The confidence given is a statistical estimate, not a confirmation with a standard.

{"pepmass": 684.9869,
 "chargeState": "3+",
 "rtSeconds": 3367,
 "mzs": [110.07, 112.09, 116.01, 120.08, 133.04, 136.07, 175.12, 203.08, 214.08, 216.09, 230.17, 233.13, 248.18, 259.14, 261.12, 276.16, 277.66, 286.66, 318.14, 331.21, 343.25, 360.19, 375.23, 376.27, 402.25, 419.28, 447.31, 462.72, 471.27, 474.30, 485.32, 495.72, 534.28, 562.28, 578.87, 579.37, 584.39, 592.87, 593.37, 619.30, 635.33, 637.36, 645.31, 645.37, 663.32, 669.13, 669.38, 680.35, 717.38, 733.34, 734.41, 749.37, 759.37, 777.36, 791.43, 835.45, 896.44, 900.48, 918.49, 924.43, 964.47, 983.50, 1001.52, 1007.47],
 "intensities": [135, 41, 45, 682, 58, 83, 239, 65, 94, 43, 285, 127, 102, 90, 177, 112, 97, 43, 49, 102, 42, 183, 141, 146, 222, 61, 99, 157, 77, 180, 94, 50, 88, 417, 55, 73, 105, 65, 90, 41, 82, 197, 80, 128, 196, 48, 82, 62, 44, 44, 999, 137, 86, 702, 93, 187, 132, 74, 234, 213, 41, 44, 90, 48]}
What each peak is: immonium R-NH3 (112.09); immonium F (120.08); immonium C(cam) (133.04); immonium Y (136.07); y1 (175.12); internal TN (216.09); whole tag (230.17); internal PY-CO (233.13); y2-NH3 (259.14); internal PY (261.12); y2 (276.16); b1 (331.21); internal PYV (360.19); y3 (375.23); b2 (402.25); y4 (474.30); a3 (534.28); b3 (562.28); a4 (635.33); y5 (637.36); b4-H2O (645.31); b4 (663.32); y6-NH3 (717.38); y6 (734.41); a5 (749.37); b5 (777.36); y7 (835.45); a6 (896.44); y8-CH4SO (918.49); b6 (924.43); y8-H2O (964.47); b7-CH4SO (1007.47)
Candidates, best first:
#1 [+229.1629]-TAC[+57.0215]TNFM[+15.9949]M[+15.9949]TPYVVTR (prob. 0.99)
Theoretical neutral mass: 2051.9681 Da | Intensity explained: 72% | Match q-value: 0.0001 | Protein: Mitogen-activated protein kinase 9 (Mapk9, Q9WTU6) | Residues: 175-189 | Organism: Mus musculus | Order not fixed by the main ion series: none

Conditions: The sample originates from Mus musculus. Experimental condition: run type: fraction series; material: striatum; mixed conditions: vehicle + L-dopa and sitagliptin + L-dopa; fraction: fraction 01. Proteolysis was carried out with trypsin. Instrument: Orbitrap Exploris 240 (fragmentation by HCD).